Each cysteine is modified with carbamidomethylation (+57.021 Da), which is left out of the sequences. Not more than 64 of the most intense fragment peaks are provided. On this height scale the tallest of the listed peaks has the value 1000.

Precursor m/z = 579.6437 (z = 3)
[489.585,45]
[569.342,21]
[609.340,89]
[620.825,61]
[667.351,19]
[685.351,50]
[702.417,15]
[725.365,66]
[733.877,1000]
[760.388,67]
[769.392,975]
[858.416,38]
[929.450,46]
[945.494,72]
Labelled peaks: y5 609.34; y10++ 620.83; y11++ +E 685.35; y12++ +P 733.88; y12+++ 489.59; y13++ +A 769.39; y12-NH3++ 725.37; y13-H2O++ 760.39
Best hit: AKAPENFRVDYAISR, 90%
Precursor error: +5.0 ppm; Share of listed intensity explained: 92%; Cleavages seen: 5 of 14; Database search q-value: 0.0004; Precursor neutral mass: 1735.909 Da; Order not shown by the fragments: A1-K2, N6-D10, Y11-R15

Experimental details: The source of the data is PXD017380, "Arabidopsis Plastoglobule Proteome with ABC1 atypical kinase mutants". Organism(s): Arabidopsis thaliana. Sample conditions: strain: Col-0; time: 2.5 weeks growth; medium: soil, 16 hour photoperiod. Proteolytic enzyme: trypsin. Recorded on Q Exactive.